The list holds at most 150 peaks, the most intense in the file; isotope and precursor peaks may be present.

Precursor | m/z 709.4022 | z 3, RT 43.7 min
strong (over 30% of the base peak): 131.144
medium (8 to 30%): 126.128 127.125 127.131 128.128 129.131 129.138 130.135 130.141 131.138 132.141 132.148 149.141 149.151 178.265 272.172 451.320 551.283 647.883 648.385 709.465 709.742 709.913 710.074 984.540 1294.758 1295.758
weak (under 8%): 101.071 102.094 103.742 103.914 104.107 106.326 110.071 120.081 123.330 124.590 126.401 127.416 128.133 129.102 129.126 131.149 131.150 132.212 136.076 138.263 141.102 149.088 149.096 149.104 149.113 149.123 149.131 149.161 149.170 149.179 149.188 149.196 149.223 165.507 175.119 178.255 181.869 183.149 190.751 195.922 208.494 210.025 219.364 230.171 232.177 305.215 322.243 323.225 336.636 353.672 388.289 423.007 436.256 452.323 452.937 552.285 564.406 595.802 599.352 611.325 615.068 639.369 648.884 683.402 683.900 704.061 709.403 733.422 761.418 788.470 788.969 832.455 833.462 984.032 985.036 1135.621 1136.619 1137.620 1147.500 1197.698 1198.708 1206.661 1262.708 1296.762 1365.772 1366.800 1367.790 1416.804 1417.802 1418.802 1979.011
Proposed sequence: [TMTpro]-MDPIAPPGK[TMTpro]PQNPR 90%
Modifications: a TMTpro tag on the N-terminus and a TMTpro tag on K9
Chemical formula: C82[13C]14H158N22[15N]4O25S
Calculated mass: 2125.1963 Da
Matched intensity: 64%
Cleavages seen: 8 of 13
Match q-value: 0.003
Protein match: Titin (Ttn, A2ASS6)
Protein positions: 31816-31829
Precursor neutral mass: 2125.185 Da
Residues the ladder does not order: P3-I4, P7-K9, P10-N12
Peaks accounted for:
| m/z | ion |
|---|---|
| 101.071 | immonium Q |
| 126.128 | reporter |
| 127.125 | reporter |
| 127.131 | reporter |
| 128.128 | reporter |
| 128.133 | reporter |
| 129.126 | reporter |
| 129.131 | reporter |
| 129.138 | reporter |
| 130.135 | reporter |
| 130.141 | reporter |
| 131.138 | reporter |
| 131.144 | reporter |
| 131.149 | reporter |
| 131.150 | reporter |
| 132.141 | reporter |
| 132.148 | reporter |
| 175.119 | y1 |
| 272.172 | y2 |
| 305.215 | intact tag |
| 436.256 | b1 |
| 551.283 | b2 |
| 552.285 | b2 iso1 |
| 599.352 | y8++ |
| 611.325 | y5 |
| 639.369 | y9-NH3++ |
| 647.883 | y9++ |
| 648.385 | y9++ iso1 |
| 648.884 | y9++ iso2 |
| 683.402 | y10++ |
| 683.900 | y10++ iso1 |
| 709.403 | prec+++ |
| 733.422 | a4 |
| 761.418 | b4 |
| 788.470 | y12++ |
| 788.969 | y12++ iso1 |
| 832.455 | b5 |
| 833.462 | b5 iso1 |
| 1197.698 | y8 |
| 1198.708 | y8 iso1 |
| 1294.758 | y9 |
| 1295.758 | y9 iso1 |
| 1296.762 | y9 iso2 |

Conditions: Species: Mus musculus. The proteins were cleaved with trypsin. The instrument was Orbitrap Fusion Lumos, and the fragmentation method was HCD.